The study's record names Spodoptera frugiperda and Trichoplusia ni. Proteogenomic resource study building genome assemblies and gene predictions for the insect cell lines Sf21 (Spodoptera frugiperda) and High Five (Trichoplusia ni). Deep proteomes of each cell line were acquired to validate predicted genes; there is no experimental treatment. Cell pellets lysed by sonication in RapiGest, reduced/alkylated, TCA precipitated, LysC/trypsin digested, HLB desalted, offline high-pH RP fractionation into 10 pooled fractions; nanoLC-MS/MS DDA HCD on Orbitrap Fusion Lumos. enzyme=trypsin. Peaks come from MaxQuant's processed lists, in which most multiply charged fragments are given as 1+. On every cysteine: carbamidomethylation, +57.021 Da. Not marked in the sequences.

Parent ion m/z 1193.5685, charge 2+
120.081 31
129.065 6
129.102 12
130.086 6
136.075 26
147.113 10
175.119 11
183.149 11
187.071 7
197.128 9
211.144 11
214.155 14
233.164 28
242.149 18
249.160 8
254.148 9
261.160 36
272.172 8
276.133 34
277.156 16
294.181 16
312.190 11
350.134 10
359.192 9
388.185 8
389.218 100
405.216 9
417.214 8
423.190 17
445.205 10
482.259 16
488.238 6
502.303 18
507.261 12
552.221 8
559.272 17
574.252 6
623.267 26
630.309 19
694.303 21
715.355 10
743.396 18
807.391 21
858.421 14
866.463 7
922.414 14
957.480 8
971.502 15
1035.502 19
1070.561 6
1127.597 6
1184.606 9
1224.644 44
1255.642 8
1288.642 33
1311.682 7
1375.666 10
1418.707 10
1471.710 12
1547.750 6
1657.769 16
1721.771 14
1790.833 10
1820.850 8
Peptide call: LFQLYGECSPGVLDLAAEM[+15.9949]EK
Probability correct: 0.99
Chemical formula: C105H164N24O35S2; Bond coverage: 13 of 20; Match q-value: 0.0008; Order taken from the database: L1-F2, G6-C8, P10-V12, A17-E18, M19-E20
Interpreted peaks: imm F (120.08); y1-H2O+ (129.10); y1-NH3+ (130.09); imm Y (136.08); y1+ (147.11); int GE (187.07); int QL-CO (214.16); a2+ (233.16); int QL (242.15); int LY-CO (249.16); int PGV (254.15); b2+ (261.16); int FQ (276.13); int LY (277.16); int YGE (350.13); y3-CH4SO+ (359.19); b3+ (389.22); int QLY (405.22); y3+ (423.19); int PGVLD (482.26); y4-CH4SO+ (488.24); b4+ (502.30); y10-NH3++ (559.27); y5+ (623.27); y6-CH4SO+ (630.31); y6+ (694.30); y7-CH4SO+ (743.40); y7+ (807.39); y8-CH4SO+ (858.42); y8+ (922.41); y9-CH4SO+ (971.50); y9+ (1035.50); y11-CH4SO+ (1127.60); y12-CH4SO+ (1224.64); y12+ (1288.64); y13-CH4SO+ (1311.68); y13+ (1375.67); y14-CH4SO+ (1471.71); y16-CH4SO+ (1657.77); y16+ (1721.77)